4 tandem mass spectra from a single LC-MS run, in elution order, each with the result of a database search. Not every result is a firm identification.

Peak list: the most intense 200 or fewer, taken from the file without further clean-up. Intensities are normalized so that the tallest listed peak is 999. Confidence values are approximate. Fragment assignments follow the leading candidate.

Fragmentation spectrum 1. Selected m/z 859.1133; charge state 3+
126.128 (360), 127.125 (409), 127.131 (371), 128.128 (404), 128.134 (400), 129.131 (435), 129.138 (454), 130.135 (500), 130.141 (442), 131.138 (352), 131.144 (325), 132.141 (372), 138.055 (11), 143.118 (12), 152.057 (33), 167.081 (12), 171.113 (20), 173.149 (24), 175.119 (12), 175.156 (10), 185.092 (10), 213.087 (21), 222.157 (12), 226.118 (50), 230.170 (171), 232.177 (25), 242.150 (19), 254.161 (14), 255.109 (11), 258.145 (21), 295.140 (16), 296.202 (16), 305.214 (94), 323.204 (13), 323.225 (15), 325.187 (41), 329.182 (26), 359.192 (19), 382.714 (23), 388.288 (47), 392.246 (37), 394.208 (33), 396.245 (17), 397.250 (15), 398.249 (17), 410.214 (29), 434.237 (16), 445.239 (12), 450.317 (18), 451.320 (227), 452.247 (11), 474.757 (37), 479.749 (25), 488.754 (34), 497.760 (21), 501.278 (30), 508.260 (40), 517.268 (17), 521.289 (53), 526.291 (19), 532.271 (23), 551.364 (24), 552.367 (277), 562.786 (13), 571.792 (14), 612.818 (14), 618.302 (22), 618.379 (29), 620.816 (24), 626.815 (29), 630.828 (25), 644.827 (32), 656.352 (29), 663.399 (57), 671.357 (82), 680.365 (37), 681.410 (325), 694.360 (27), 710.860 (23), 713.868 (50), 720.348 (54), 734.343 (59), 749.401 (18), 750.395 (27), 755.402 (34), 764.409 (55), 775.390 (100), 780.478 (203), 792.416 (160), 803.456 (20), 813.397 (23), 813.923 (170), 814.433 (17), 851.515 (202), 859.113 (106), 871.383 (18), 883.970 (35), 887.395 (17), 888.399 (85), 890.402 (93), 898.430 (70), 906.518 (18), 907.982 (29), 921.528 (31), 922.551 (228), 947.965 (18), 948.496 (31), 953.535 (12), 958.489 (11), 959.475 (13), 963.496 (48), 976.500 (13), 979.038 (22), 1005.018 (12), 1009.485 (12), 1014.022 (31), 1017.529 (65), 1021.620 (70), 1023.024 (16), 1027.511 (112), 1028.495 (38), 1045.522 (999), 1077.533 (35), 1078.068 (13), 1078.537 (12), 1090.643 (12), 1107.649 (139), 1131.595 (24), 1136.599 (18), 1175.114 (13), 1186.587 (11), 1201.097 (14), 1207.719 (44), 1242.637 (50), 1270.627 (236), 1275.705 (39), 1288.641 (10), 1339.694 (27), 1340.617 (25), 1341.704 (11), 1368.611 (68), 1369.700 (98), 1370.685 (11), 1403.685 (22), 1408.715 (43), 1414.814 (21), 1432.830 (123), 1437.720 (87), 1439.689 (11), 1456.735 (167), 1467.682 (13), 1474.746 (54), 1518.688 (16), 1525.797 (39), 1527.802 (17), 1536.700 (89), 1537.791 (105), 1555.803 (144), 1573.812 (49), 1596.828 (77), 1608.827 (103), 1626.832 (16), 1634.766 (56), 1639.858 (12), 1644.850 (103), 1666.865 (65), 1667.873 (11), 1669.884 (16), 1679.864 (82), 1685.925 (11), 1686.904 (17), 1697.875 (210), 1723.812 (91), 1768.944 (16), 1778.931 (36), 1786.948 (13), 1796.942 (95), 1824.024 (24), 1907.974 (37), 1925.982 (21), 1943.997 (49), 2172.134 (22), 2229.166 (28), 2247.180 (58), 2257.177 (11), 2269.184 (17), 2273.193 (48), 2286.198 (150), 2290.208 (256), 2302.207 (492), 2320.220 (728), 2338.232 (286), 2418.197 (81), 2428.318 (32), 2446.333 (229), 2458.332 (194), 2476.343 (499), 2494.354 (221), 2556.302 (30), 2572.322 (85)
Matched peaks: y1 (451.320), y2 (552.367), y3 (681.410), y4 (780.478), y5 (851.515), y6 (922.551), y7 (1021.620), y9 (1207.719), y11 (1432.830), b1 (392.246), b2 (521.289), b4 (792.416), b5^2 (445.239), b6 (976.500), b6^2 (488.754), b9 (1368.611), b10 (1467.682), b10^2 (734.343), b14^2 (898.430), b15^2 (947.965), y3-H2O (663.399), y8-H2O (1090.643), y11-H2O (1414.814), y14-H3PO4 (1685.925), y15-H3PO4^2 (921.528), y16-H3PO4^2 (979.038), b3-H2O (618.302), b4-NH3 (775.390), b6-H2O (958.489), b6-NH3 (959.475), b6-H2O^2 (479.749), b7-H3PO4 (1045.522), b8-H3PO4^2 (571.792), b9-H3PO4 (1270.627), b10-H3PO4 (1369.700), b11-H3PO4 (1456.735), b11-H2O (1536.700), b12-H3PO4 (1555.803), b13-H3PO4 (1626.832), b13-H3PO4^2 (813.923), b14-H3PO4 (1697.875), b15-H3PO4 (1796.942), b16-H3PO4 (1925.982), b16-H3PO4^2 (963.496), b17-H3PO4^2 (1014.022), a9 (1340.617), a10 (1439.689), prec^3 (859.113), int. VA-CO (143.118), int. PS-H2O (167.081), int. VA (171.113), int. PS (185.092), int. PQ (226.118), int. VAA (242.150), int. RP (254.161), int. SVA (258.145), int. PQV (325.187), int. SVAA (329.182), cleaved tag (305.214), reporter ion (126.128), reporter ion (127.125), reporter ion (127.131), reporter ion (128.128), reporter ion (128.134), reporter ion (129.131), reporter ion (129.138), reporter ion (130.135), reporter ion (130.141), reporter ion (131.138), reporter ion (131.144), reporter ion (132.141)
Putative peptide: [TMTpro]-SEDRPSS[Phospho]PQVSVAAVETK[TMTpro]
Estimated confidence: 80%
Close rivals: [TMTpro]-SEDRPS[Phospho]SPQVSVAAVETK[TMTpro] - 15%
Too few site-determining ions to place the modification firmly.

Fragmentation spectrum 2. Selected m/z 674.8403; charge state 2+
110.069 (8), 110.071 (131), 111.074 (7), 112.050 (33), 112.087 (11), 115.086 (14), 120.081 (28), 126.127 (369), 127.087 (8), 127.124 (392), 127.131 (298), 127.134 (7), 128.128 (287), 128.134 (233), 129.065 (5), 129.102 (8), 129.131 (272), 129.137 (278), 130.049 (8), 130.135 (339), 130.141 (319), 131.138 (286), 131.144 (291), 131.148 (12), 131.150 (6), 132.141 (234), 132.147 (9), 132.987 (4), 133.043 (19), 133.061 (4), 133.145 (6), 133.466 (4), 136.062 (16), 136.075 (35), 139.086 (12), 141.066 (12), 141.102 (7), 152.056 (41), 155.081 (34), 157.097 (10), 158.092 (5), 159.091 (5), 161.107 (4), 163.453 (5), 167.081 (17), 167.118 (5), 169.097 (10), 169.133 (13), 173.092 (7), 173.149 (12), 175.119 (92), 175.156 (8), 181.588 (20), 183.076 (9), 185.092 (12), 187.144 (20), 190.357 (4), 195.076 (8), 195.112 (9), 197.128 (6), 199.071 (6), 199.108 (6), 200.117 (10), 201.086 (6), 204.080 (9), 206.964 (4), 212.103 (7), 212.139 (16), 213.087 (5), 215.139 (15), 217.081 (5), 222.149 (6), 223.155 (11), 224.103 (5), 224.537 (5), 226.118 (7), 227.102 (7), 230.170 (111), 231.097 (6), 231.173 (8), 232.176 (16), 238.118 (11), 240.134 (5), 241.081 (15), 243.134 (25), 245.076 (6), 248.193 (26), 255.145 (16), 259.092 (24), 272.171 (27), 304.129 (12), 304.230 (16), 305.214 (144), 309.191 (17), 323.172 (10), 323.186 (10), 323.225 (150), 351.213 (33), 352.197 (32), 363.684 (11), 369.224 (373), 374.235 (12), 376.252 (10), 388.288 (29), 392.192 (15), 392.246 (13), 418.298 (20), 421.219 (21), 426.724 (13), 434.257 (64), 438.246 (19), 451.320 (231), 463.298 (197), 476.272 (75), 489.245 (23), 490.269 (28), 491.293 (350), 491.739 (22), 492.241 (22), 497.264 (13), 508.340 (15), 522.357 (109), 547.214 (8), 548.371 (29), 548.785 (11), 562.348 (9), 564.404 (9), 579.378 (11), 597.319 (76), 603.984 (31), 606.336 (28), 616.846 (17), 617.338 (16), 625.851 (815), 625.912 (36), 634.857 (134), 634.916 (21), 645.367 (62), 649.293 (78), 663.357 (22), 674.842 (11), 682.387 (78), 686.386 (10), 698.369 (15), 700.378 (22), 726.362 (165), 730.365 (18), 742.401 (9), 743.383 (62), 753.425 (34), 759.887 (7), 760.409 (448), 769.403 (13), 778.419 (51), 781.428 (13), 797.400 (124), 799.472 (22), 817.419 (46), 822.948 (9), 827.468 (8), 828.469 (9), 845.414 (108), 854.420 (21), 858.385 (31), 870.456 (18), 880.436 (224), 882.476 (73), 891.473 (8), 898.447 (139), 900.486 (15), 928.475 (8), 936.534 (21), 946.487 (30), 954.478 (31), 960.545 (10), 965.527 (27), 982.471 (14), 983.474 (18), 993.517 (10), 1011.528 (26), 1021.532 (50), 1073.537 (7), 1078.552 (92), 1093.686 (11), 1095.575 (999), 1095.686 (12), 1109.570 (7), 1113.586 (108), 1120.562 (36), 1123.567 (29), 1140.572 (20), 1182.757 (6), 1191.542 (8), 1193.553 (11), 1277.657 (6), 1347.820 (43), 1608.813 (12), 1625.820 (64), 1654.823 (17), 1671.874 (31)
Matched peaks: y1 (175.119), y2 (272.171), y3 (369.224), y8 (858.385), b1 (491.293), b3 (645.367), y1-NH3 (158.092), y2-NH3 (255.145), y3-H2O (351.213), y3-NH3 (352.197), y4-H3PO4 (438.246), y6-H3PO4 (606.336), y7-H3PO4 (663.357), y8-H3PO4 (760.409), b6-H3PO4 (882.476), a1 (463.298), prec-H3PO4^2 (625.851), prec^2 (674.842), int. GPA (226.118), int. PGPA (323.172), imm(R-NH3) (112.087), imm(W) (159.091), cleaved tag (305.214), reporter ion (126.127), reporter ion (127.124), reporter ion (127.131), reporter ion (127.134), reporter ion (128.128), reporter ion (128.134), reporter ion (129.131), reporter ion (129.137), reporter ion (130.135), reporter ion (130.141), reporter ion (131.138), reporter ion (131.144), reporter ion (131.148), reporter ion (131.150), reporter ion (132.141), reporter ion (132.147), reporter ion (133.145)
Putative peptide: [TMTpro]-WPGPAS[Phospho]PPR
Estimated confidence: 99%
Close rivals: none in contention
Mods: a TMTpro tag on the N-terminus and phosphorylation on S6
Formula: C53[13C]7H91N14[15N]2O17P
Precursor error: -0.1 ppm
Intensity explained: 54%

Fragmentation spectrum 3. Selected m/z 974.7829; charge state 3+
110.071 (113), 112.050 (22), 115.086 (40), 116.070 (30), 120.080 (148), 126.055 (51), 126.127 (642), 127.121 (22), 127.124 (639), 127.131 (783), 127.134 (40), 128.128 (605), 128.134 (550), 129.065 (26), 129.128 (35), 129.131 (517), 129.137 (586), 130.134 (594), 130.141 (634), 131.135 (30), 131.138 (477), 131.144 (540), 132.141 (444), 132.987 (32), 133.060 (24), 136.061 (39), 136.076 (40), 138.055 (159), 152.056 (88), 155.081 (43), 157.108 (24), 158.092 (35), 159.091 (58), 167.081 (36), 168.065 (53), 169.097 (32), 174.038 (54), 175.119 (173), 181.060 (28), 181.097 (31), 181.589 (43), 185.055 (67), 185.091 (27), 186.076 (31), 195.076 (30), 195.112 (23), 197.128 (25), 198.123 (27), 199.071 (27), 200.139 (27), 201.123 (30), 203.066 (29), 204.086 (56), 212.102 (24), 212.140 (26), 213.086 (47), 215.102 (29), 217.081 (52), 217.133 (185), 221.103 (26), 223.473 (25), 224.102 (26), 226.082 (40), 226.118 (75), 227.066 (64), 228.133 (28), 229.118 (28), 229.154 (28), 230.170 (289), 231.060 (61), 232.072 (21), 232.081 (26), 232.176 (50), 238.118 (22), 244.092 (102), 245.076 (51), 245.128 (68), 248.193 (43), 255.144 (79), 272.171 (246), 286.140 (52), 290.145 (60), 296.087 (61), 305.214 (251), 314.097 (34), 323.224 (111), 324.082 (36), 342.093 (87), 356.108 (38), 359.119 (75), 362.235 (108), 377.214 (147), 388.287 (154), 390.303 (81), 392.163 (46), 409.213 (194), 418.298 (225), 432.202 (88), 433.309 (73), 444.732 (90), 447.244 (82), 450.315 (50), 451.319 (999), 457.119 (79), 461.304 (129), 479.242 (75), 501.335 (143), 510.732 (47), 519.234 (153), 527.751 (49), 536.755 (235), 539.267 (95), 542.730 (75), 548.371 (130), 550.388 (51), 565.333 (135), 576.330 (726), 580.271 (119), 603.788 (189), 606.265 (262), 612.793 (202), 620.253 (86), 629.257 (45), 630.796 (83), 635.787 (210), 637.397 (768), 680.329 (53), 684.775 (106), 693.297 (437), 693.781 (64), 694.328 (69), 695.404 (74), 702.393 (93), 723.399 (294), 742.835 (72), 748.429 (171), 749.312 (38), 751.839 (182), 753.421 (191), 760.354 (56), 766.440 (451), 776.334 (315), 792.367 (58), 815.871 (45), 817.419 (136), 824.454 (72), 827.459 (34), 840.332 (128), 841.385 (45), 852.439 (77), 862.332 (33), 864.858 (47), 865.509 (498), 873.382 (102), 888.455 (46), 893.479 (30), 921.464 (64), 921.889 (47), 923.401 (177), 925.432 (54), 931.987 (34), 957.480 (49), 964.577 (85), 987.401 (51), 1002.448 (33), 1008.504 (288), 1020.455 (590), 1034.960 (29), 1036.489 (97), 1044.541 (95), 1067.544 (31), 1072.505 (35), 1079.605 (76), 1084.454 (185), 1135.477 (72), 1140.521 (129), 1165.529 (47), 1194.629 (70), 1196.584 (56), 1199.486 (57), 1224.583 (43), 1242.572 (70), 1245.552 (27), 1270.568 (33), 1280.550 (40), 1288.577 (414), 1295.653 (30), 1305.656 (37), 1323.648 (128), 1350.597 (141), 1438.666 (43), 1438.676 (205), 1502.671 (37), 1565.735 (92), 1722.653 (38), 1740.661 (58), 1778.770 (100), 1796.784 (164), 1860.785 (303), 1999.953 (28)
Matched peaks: y1 (451.319), y2 (637.397), y3 (766.440), y4 (865.509), y5 (964.577), y6 (1079.605), y7 (1194.629), b1 (418.298), b2 (565.333), b3 (702.393), b4 (817.419), b4^2 (409.213), b5 (888.455), b5^2 (444.732), b8^2 (629.257), b9^2 (693.781), b12^2 (864.858), y1-H2O (433.309), y3-H2O (748.429), y8-NH3 (1305.656), b2-CH4SO (501.335), b4-CH4SO (753.421), b5-CH4SO (824.454), b6-H3PO4 (957.480), b6-H3PO4^2 (479.242), b7-H3PO4 (1072.505), b7-H3PO4^2 (536.755), b8-H3PO4^2 (580.271), b8-H2O^2 (620.253), b9-H3PO4 (1288.577), b9-H2O^2 (684.775), b10-H3PO4^2 (694.328), b11-H3PO4 (1502.671), b11-H3PO4^2 (751.839), b12-H3PO4^2 (815.871), b13-H3PO4^2 (873.382), b14-H3PO4 (1860.785), a1 (390.303), int. DQD (359.119), imm(H) (110.071), imm(W) (159.091), cleaved tag (305.214), reporter ion (126.127), reporter ion (127.121), reporter ion (127.124), reporter ion (127.131), reporter ion (127.134), reporter ion (128.128), reporter ion (128.134), reporter ion (129.128), reporter ion (129.131), reporter ion (129.137), reporter ion (130.134), reporter ion (130.141), reporter ion (131.135), reporter ion (131.138), reporter ion (131.144), reporter ion (132.141)
Putative peptide: [TMTpro]-LM[Oxidation]HDAS[Phospho]DSEVDQDDVVEWK[TMTpro]
Estimated confidence: 99%
Close rivals: none in contention
Mods: a TMTpro tag on the N-terminus, oxidation on M2, phosphorylation on S6 and a TMTpro tag on K19
Formula: C109[13C]14H191N26[15N]4O47PS
Precursor error: -0.6 ppm
Intensity explained: 54%

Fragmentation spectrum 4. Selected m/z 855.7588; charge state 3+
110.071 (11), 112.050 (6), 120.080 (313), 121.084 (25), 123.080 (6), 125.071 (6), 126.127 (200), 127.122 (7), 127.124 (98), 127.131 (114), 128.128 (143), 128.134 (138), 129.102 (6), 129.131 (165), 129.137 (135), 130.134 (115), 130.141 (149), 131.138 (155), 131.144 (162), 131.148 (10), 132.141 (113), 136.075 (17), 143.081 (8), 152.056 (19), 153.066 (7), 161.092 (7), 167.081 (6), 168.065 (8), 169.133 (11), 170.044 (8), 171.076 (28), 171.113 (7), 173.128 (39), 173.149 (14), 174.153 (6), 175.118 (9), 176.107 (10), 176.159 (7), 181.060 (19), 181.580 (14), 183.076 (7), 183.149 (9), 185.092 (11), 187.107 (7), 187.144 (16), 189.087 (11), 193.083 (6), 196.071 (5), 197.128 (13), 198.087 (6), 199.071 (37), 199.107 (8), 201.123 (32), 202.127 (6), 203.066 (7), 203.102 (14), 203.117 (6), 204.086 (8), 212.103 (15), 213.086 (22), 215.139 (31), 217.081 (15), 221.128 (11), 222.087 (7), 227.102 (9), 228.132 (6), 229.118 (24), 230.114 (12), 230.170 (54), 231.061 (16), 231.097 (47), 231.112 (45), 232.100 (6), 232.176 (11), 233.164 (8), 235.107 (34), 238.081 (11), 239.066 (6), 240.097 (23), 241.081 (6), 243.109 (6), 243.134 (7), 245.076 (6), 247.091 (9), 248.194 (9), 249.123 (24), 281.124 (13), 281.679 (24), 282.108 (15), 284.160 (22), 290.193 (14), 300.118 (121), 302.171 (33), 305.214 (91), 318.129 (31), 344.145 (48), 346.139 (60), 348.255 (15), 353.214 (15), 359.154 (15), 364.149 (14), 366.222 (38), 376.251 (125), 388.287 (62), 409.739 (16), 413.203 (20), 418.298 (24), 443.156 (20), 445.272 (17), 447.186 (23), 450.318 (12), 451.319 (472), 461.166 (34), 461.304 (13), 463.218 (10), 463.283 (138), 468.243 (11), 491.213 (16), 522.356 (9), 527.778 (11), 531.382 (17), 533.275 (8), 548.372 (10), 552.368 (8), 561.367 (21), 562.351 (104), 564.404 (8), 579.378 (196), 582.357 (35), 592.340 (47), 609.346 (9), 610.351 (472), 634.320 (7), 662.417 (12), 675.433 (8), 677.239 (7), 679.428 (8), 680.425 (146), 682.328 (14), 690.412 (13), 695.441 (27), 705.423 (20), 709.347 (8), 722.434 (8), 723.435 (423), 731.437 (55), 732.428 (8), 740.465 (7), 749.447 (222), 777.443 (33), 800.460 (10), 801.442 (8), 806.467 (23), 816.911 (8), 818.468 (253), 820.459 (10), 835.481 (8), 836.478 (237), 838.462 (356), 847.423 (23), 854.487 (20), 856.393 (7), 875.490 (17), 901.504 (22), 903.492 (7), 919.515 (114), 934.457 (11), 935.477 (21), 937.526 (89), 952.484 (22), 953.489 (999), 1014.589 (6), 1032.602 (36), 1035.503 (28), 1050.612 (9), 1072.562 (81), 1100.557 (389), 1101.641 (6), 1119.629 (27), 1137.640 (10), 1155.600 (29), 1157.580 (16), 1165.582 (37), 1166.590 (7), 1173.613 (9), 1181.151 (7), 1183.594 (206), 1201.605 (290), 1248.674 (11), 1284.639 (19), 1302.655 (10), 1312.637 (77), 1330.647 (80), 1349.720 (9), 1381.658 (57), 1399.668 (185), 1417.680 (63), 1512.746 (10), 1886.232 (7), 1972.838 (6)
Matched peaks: y1 (451.319), y2 (579.378), y2^2 (290.193), y3 (680.425), y4 (847.423), y5 (934.457), y6 (1035.503), b1 (376.251), b2 (463.283), b3 (610.351), b4 (723.435), b5 (838.462), b6 (953.489), b7 (1100.557), b8 (1201.605), b9 (1330.647), b10 (1417.680), y2-H2O (561.367), y2-NH3 (562.351), y2-NH3^2 (281.679), y3-H2O (662.417), y4-H3PO4 (749.447), y5-H3PO4 (836.478), y6-H3PO4 (937.526), y7-H3PO4 (1050.612), y8-H3PO4 (1137.640), b2-H2O (445.272), b3-H2O (592.340), b4-H2O (705.423), b5-H2O (820.459), b6-H2O (935.477), b8-H2O (1183.594), b9-H2O (1312.637), b10-H2O (1399.668), b11-H2O (1512.746), a1 (348.255), a3 (582.357), a4 (695.441), a7 (1072.562), a8 (1173.613), a9 (1302.655), int. TS-CO (161.092), int. TS-H2O (171.076), int. SL-CO (173.128), int. LT-CO (187.144), int. TS (189.087), int. LT-H2O (197.128), int. ES-H2O (199.071), int. SL (201.123), int. DD-CO (203.066), int. TE-CO (203.102), int. TQ-H2O (212.103), int. TE-H2O (213.086), int. LT (215.139), int. ES (217.081), int. FT-CO (221.128), int. LD (229.118), int. TQ (230.114), int. DD (231.061), int. TE (231.097), int. FT-H2O (231.112), int. SF (235.107), int. FT (249.123), int. SLT-H2O (284.160), int. TES-H2O (300.118), int. SLT (302.171), int. TES (318.129), int. LDD (344.145), int. DFT-H2O (346.139), int. DFT (364.149), int. SFLD (463.218), int. FLDD (491.213), imm(F) (120.080), cleaved tag (305.214), reporter ion (126.127), reporter ion (127.122), reporter ion (127.124), reporter ion (127.131), reporter ion (128.128), reporter ion (128.134), reporter ion (129.131), reporter ion (129.137), reporter ion (130.134), reporter ion (130.141), reporter ion (131.138), reporter ion (131.144), reporter ion (131.148), reporter ion (132.141), imm(F) iso1 (121.084), int. SL iso1 (202.127), int. TE iso1 (232.100)
Putative peptide: [TMTpro]-ASFLDDFTESLTSS[Phospho]TQK[TMTpro]
Estimated confidence: 95%
Close rivals: none in contention
Mods: a TMTpro tag on the N-terminus, phosphorylation on S14 and a TMTpro tag on K17
Formula: C97[13C]14H176N21[15N]4O41P
Precursor error: +0.1 ppm
Intensity explained: 83%

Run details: The sample analysed here came from Mus musculus. Conditions of this sample: material: chondrocytes; extract: phosphopeptide enriched (Fe-NTA); fraction: 02. The digest was prepared with trypsin. Data acquired on Orbitrap Fusion Lumos.